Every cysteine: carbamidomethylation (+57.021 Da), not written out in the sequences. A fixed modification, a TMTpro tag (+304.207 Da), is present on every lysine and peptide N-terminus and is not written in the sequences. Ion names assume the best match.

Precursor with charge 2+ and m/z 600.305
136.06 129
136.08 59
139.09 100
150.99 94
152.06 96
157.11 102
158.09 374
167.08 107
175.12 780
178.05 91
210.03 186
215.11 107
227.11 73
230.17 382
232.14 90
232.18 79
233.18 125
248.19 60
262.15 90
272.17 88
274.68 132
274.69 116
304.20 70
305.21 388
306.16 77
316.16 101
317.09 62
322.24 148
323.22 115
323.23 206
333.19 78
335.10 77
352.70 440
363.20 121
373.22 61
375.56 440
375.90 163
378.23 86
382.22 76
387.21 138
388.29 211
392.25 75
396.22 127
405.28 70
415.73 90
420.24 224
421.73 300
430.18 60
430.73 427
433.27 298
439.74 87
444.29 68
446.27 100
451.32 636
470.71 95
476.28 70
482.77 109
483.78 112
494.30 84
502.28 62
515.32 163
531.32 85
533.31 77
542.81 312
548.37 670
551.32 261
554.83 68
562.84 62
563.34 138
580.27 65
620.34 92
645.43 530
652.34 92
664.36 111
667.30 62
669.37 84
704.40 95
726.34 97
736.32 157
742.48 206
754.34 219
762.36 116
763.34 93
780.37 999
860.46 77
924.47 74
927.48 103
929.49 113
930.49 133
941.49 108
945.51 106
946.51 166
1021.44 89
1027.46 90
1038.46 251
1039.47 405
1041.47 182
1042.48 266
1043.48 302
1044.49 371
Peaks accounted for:
175.12: y1
232.14: y2
333.19: y3
446.27: y4
533.31: y5
620.34: y6
780.37: y7
420.24: b1
580.27: b2
667.30: b3
754.34: b4
157.11: y1-H2O
158.09: y1-NH3
215.11: y2-NH3
316.16: y3-NH3
762.36: y7-H2O
763.34: y7-NH3
736.32: b4-H2O
392.25: a1
726.34: a4
317.09: internal CSS-H2O
335.10: internal CSS
305.21: cleaved tag
Candidates: {"DCSSLTGR": "99%"}
Mods: only the fixed ones; Calculated mass: 1198.5937 Da; Protein: Death domain-associated protein 6 (Daxx, O35613); Protein positions: 250-257; Taxon: Mus musculus; Observed mass: 1198.595 Da

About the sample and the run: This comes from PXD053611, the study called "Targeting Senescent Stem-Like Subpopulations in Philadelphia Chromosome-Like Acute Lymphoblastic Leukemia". Material from Mus musculus was analysed. Cells were lysed, digested, desalted and labelled with TMT16, then pooled. The pool was separated by high-pH HPLC into 40 fractions concatenated to 20. Phosphopeptides were enriched with TiO2 and analysed on a Q Exactive HF. Sample conditions: run type: fraction series; material: leukemia cells from xenograft; health: CRLF2-rearranged Ph-like B-cell acute lymphoblastic leukemia; treatment: ruxolitinib in vivo; extract: TiO2 phosphopeptide enrichment; mixed channels: ruxolitinib 0, 3, 7, 28, 56 days in two xenograft models; fraction: 19. The digest was prepared with trypsin. The peptide ions were fragmented by HCD; the mass spectrometer was Q Exactive HF.